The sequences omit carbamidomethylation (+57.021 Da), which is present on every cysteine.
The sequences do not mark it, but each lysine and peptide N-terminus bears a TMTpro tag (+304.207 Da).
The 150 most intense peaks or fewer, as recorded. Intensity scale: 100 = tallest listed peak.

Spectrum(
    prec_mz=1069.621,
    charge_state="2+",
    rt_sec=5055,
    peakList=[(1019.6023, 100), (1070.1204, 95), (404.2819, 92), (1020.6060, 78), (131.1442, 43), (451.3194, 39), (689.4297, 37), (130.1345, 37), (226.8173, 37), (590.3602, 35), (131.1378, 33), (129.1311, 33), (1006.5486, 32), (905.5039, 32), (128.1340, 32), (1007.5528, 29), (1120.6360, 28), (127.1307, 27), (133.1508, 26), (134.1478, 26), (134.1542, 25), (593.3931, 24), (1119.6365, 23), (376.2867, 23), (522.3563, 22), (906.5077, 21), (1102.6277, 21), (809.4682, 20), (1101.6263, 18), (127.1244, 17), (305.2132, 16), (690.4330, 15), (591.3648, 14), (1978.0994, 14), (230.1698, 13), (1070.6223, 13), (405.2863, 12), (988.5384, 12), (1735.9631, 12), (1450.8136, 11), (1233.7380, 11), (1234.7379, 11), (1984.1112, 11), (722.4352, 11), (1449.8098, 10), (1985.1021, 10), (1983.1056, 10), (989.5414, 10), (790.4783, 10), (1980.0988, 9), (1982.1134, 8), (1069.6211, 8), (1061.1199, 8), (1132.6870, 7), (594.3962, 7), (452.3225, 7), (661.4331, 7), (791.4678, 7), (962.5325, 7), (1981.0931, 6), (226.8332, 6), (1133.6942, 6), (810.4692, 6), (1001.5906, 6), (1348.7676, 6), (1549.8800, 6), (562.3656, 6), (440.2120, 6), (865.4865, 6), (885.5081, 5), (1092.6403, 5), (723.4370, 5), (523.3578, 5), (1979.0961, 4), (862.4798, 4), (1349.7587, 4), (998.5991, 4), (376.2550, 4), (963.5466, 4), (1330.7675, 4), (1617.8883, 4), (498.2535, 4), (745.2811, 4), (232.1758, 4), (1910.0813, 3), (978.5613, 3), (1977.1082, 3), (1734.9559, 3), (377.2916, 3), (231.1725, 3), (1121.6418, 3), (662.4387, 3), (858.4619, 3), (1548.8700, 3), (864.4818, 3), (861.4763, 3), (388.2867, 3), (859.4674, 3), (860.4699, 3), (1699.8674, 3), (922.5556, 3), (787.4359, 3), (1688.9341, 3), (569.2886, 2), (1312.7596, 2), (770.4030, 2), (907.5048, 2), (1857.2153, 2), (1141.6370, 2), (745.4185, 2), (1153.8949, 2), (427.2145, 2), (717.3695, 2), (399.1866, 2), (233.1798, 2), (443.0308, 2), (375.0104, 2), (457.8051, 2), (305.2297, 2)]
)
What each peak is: 1019.60 = y7, 404.28 = b1, 1020.61 = y7 M+1, 131.14 = reporter ion, 451.32 = y1, 689.43 = b3, 130.13 = reporter ion, 590.36 = b2, 131.14 = reporter ion, 129.13 = reporter ion, 1006.55 = b6, 905.50 = b5, 128.13 = reporter ion, 1007.55 = b6 M+1, 1120.64 = b7 M+1, 127.13 = reporter ion, 133.15 = reporter ion, 134.15 = reporter ion, 134.15 = reporter ion, 593.39 = y3, 1119.64 = b7, 376.29 = a1, 522.36 = y2, 906.51 = b5 M+1, 1102.63 = b7-H2O M+1, 809.47 = y5, 1101.63 = b7-H2O, 127.12 = reporter ion, 305.21 = whole tag, 690.43 = b3 M+1, 591.36 = b2 M+1, 405.29 = b1 M+1, 988.54 = b6-H2O, 1450.81 = y11 M+1, 1233.74 = y9, 1234.74 = y9 M+1, 722.44 = y4, 1449.81 = y11, 989.54 = b6-H2O M+1, 790.48 = b4, 1069.62 = p^2+, 1132.69 = y8, 594.40 = y3 M+1, 452.32 = y1 M+1, 661.43 = a3, 1133.69 = y8 M+1, 810.47 = y5 M+1, 1001.59 = y7-H2O, 1348.77 = y10, 562.37 = a2, 723.44 = y4 M+1, 523.36 = y2 M+1, 498.25 = internal-PLSEA, 978.56 = a6, 1734.96 = y13, 377.29 = a1 M+1, 1121.64 = b7 M+2, 662.44 = a3 M+1, 1548.87 = y12, 922.56 = y6, 569.29 = internal-PLSEAA, 907.50 = b5 M+2, 427.21 = internal-DTIP
Plausible peptides:
  VWVTDTIPLSEAAK [confident, 99%]
Molecular formula: C86[13C]14H162N18[15N]4O28; Theoretical neutral mass: 2137.2280 Da; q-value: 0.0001; Order taken from the database: none

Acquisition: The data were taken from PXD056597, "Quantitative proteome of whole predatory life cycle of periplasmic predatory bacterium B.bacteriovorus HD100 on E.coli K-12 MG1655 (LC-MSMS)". Organism of origin: Bdellovibrio bacteriovorus HD100. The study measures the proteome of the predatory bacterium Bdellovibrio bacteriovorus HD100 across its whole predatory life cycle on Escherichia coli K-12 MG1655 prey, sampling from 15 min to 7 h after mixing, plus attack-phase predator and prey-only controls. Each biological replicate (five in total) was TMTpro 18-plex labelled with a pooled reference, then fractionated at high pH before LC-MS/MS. Sample conditions: strain: HD100 and K-12 MG1655; material: cell pellet; genotype: wild type; medium: Ca/HEPES buffer. The sample was digested using trypsin. Note that the instrument was Orbitrap Fusion Lumos.